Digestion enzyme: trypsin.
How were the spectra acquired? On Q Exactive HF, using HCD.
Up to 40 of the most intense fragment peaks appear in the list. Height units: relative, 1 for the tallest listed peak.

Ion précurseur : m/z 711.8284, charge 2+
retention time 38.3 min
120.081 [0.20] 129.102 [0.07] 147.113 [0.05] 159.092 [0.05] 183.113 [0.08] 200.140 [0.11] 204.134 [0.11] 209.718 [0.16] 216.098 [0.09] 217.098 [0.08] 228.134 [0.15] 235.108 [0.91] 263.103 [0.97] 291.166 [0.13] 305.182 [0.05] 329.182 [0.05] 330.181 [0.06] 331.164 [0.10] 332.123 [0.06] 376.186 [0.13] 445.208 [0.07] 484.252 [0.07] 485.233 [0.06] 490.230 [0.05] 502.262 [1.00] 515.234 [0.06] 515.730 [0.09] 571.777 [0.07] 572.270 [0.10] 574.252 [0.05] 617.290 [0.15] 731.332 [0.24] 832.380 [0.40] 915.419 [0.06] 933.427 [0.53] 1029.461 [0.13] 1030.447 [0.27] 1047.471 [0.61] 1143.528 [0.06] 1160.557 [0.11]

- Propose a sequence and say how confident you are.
  N(deam)FLNTTNDPNSGK (good)

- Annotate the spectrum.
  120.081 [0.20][imm(F)] 129.102 [0.07][y1-H2O] 147.113 [0.05][y1] 159.092 [0.05][?] 183.113 [0.08][?] 200.140 [0.11][int. LN-CO] 204.134 [0.11][y2] 209.718 [0.16][?] 216.098 [0.09][int. NT] 217.098 [0.08][?] 228.134 [0.15][int. LN] 235.108 [0.91][a2] 263.103 [0.97][b2] 291.166 [0.13][y3] 305.182 [0.05][?] 329.182 [0.05][int. LNT] 330.181 [0.06][?] 331.164 [0.10][?] 332.123 [0.06][?] 376.186 [0.13][b3] 445.208 [0.07][?] 484.252 [0.07][y5-H2O] 485.233 [0.06][y5-NH3] 490.230 [0.05][b4] 502.262 [1.00][y5] 515.234 [0.06][y10-H2O++] 515.730 [0.09][y10-NH3++] 571.777 [0.07][y11-H2O++] 572.270 [0.10][y11-NH3++] 574.252 [0.05][b5-NH3] 617.290 [0.15][y6] 731.332 [0.24][y7] 832.380 [0.40][y8] 915.419 [0.06][y9-H2O] 933.427 [0.53][y9] 1029.461 [0.13][y10-H2O] 1030.447 [0.27][y10-NH3] 1047.471 [0.61][y10] 1143.528 [0.06][y11-NH3] 1160.557 [0.11][y11]

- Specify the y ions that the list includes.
  y1, y2, y3, y5, y6, y7, y8, y9, y10 and y11.